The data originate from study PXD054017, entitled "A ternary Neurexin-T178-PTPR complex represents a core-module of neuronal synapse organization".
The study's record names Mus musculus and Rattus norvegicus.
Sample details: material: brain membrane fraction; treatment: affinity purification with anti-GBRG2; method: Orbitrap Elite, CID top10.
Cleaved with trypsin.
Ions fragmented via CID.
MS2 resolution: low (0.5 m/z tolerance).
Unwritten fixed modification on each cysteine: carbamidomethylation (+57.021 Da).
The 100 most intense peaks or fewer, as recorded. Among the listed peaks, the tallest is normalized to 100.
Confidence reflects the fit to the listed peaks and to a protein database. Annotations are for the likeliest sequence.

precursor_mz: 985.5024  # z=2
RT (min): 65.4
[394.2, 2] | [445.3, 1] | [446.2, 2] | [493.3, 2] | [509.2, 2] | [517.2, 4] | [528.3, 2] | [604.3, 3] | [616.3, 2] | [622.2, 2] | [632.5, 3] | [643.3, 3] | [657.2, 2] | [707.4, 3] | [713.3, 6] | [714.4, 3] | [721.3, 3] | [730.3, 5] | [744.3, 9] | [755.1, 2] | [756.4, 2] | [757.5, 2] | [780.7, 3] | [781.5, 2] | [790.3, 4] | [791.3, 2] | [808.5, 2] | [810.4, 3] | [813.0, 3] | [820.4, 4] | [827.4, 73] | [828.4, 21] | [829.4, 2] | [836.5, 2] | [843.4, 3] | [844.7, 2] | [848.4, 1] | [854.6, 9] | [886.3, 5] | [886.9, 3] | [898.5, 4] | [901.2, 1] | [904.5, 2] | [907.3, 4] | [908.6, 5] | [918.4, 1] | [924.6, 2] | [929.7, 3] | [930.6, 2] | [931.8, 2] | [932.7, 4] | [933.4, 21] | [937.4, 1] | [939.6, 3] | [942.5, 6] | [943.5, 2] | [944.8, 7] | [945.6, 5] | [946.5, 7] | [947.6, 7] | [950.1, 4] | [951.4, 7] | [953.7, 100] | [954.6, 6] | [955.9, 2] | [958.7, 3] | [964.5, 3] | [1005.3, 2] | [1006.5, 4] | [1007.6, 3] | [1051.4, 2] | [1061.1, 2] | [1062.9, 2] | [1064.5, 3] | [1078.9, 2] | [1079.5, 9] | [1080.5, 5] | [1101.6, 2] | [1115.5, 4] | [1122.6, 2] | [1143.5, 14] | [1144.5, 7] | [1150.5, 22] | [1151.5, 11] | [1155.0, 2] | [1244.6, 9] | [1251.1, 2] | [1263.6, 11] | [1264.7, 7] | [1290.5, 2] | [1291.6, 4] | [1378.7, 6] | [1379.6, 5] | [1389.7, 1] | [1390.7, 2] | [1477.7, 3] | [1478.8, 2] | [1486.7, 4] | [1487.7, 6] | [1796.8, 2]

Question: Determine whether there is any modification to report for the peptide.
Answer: Yes, the peptide carries oxidation on M4.

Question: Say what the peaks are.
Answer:
446.2,y4
517.2,y5
616.3,y6
707.4,b6
713.3,y7-NH3
714.4,y7-NH3 13C
730.3,y7
810.4,y8-NH3
813.0,y14^2
820.4,b7
827.4,y8
828.4,y8 13C
946.5,y9-H2O
964.5,y9
1006.5,b8
1007.6,b8 13C
1115.5,a9
1143.5,b9
1144.5,b9 13C
1150.5,y10
1151.5,y10 13C
1263.6,y11
1264.7,y11 13C
1378.7,y12
1379.6,y12 13C
1477.7,y13
1478.8,y13 13C

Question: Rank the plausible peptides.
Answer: VVFM(ox)VDLWHPNVAAAER
Conf.: 99%
Alternative assignments: none in contention

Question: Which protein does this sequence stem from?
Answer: Aspartate beta-hydroxylase domain-containing protein 2 (Asphd2, Q80VP9, Mus musculus), residues 316 to 332 (not unique: other genes encoding it, 1).